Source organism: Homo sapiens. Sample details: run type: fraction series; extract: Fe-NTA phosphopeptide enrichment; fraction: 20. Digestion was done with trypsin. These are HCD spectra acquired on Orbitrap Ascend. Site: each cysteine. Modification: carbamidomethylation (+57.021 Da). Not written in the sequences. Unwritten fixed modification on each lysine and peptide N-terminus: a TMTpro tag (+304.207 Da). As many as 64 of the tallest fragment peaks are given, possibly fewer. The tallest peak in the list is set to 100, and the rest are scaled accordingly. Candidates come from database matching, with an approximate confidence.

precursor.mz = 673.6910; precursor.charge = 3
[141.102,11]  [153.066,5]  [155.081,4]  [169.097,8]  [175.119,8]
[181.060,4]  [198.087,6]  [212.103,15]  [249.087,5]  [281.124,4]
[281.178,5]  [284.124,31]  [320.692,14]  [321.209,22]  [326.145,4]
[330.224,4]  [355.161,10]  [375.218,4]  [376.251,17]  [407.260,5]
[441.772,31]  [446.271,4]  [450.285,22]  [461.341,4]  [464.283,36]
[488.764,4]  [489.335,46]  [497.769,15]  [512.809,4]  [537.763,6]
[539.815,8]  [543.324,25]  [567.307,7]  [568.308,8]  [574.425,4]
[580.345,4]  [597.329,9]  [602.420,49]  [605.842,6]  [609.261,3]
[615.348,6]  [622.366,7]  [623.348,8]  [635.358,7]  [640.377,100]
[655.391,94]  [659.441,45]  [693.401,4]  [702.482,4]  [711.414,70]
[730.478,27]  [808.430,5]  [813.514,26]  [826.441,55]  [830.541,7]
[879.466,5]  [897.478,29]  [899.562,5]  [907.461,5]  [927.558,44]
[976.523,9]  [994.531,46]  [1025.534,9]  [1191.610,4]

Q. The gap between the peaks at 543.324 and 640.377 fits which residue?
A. Here the gap is 97.053, a match for proline (P) with its residue mass of 97.053.

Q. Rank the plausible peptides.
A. ALIGAT[Phospho]NPADAPPGTIR, 0.99

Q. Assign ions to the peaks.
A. y6 = 640.38; y7 = 711.41; y8 = 826.44; b3 = 602.42; y10 = 994.53; b2 = 489.34; b4 = 659.44; b7-H3PO4 = 927.56; int(PAD) = 284.12; y9 = 897.48; b5 = 730.48; b6-H3PO4 = 813.51; y5 = 543.32; b1 = 376.25; int(NP) = 212.10; y10++ = 497.77; y6++ = 320.69; int(PA-CO) = 141.10; int(PADA) = 355.16; b7 = 1025.53; y10-H2O = 976.52; int(PA) = 169.10; y6-NH3 = 623.35; y1 = 175.12; y6-H2O = 622.37; y8-H2O = 808.43; y9-H2O = 879.47; y4 = 446.27; a3 = 574.43; y12-H3PO4 = 1191.61; a2 = 461.34; y7-H2O = 693.40; a5 = 702.48; y10-H2O++ = 488.76; int(PG) = 155.08

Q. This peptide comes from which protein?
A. Nucleoside diphosphate kinase 3 (NME3, Q13232), residues 106 to 122.

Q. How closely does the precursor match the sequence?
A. Error -0.5 ppm vs. calculated m/z 673.6914.